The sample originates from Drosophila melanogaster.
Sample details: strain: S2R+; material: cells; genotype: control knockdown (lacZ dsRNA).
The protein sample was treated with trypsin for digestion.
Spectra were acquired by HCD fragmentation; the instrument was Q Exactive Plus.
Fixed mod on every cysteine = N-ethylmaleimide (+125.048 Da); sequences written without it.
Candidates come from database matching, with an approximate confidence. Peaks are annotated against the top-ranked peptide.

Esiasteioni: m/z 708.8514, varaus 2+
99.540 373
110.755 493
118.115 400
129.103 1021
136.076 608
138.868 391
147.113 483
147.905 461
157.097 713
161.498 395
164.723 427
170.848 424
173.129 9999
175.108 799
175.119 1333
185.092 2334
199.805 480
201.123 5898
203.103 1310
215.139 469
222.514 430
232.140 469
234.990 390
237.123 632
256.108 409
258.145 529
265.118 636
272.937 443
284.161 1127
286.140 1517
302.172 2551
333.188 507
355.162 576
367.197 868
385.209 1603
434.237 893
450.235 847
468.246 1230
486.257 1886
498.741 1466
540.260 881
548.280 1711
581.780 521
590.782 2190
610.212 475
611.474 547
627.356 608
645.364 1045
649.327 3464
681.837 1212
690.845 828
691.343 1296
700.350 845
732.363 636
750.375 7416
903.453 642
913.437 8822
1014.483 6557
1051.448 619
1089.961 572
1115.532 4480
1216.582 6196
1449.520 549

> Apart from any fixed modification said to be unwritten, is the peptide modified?
The answer is no.

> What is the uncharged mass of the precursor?
M = (m/z − 1.00728) × 2 = 1415.688 Da.

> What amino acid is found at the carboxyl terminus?
Arginine, R.

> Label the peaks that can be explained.
y1: 175.119
y2: 232.140
y3: 333.188
y4: 434.237
y5: 548.280
y6: 649.327
y7: 750.375
y8: 913.437
y9: 1014.483
y10: 1115.532
y11: 1216.582
b2: 201.123
b3: 302.172
y7-H2O: 732.363
y9-H2O^2: 498.741
b3-H2O: 284.161
b4-H2O: 385.209
b5-H2O: 486.257
a2: 173.129
internal-TT-CO: 175.108
internal-TT-H2O: 185.092
internal-TT: 203.103
internal-IT: 215.139
internal-TY-CO: 237.123
internal-TY: 265.118
imm Y: 136.076

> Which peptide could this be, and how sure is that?
SITTTYTTNTTGR
Chance of being right: 99%

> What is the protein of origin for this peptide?
Uncharacterized protein, isoform T (CG3950, M9PDW8), residues 2482 to 2494; it is shared, with other genes numbering 2.